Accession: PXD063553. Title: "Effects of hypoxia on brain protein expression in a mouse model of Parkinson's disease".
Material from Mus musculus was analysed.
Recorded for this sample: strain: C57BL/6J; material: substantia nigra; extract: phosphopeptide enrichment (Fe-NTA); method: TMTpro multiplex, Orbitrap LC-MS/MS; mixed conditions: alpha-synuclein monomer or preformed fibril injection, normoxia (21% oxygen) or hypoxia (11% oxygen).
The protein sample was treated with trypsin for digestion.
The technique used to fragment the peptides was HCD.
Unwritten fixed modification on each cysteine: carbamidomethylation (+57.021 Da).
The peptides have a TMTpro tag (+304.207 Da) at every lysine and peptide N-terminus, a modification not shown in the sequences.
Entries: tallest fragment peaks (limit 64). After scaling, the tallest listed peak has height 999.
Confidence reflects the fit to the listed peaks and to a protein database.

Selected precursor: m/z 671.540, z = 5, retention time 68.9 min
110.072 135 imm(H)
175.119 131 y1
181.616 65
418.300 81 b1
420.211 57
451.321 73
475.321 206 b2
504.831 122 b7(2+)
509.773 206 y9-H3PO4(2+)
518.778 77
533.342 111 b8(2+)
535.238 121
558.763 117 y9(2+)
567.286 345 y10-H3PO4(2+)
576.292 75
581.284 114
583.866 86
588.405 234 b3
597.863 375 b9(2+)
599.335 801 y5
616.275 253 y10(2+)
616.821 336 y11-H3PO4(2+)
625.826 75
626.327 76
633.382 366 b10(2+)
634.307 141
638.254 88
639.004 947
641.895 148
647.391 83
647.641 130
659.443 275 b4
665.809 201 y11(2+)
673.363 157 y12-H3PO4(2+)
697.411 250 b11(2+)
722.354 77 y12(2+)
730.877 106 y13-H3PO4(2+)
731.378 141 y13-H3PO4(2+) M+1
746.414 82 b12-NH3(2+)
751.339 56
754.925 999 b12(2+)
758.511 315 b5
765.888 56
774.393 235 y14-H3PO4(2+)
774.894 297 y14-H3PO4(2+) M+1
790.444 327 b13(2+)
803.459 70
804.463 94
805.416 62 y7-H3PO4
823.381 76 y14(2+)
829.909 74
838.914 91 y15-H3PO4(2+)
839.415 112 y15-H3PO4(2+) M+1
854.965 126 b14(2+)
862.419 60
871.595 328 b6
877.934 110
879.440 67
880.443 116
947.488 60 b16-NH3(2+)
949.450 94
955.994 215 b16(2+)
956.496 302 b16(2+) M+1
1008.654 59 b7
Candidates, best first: {"LGIAVIHGEAQDAESDLVDGRHS(+79.97)PPMVR": "99%"}
Mods: phosphorylation on S23 | Elemental formula: C134[13C]7H231N40[15N]2O48PS | Monoisotopic mass: 3352.6560 Da | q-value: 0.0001 | Taxon: Mus musculus